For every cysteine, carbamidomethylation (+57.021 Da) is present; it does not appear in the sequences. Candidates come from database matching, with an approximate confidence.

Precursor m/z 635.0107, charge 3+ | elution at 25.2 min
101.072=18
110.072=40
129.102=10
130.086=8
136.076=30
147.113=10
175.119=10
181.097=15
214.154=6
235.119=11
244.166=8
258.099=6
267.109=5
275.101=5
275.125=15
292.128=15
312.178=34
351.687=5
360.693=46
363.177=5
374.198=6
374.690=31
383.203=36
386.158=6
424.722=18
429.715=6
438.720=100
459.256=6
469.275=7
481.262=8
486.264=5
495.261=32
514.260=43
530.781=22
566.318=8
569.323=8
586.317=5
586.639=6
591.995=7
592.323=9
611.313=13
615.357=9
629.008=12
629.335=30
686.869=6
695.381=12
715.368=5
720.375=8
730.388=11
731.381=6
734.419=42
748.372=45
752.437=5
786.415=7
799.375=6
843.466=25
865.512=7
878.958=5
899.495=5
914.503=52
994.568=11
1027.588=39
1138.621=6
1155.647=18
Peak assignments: 147.113 = y1, 459.256 = y4, 615.357 = y5, 730.388 = y6, 843.466 = y7, 914.503 = y8, 1027.588 = y9, 1155.647 = y10, 695.381 = y12++, 591.995 = y15+++, 514.260 = b4, 611.313 = b5, 748.372 = b6, 374.690 = b6++, 438.720 = b7++, 495.261 = b8++, 530.781 = b9++, 878.958 = b15++, 129.102 = y1-H2O, 130.086 = y1-NH3, 1138.621 = y10-NH3, 569.323 = y10-H2O++, 686.869 = y12-NH3++, 429.715 = b7-H2O++, 486.264 = a4, 720.375 = a6, 629.008 = p-H2O+++, 629.335 = p-NH3+++, 235.119 = internal-PH, 363.177 = internal-PHQ, 101.072 = immonium Q, 110.072 = immonium H
Peptide call: ERVEPHQLAIDRPSQK
Conf.: confident
Competing matches: none
PTMs: none
Molecular formula: C81H135N27O26
Theoretical neutral mass: 1902.0072 Da
Error: +1.6 ppm
Bond coverage: 11 of 15
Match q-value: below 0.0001
Taxon: Homo sapiens
Observed mass: 1902.010 Da

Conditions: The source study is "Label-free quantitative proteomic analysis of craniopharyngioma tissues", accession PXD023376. This one is from Homo sapiens. Sample details: material: tumor tissue; clinical group: adamantinomatous craniopharyngioma. Protease: trypsin. Peptides were fragmented with HCD and the spectra were recorded on Q Exactive Plus.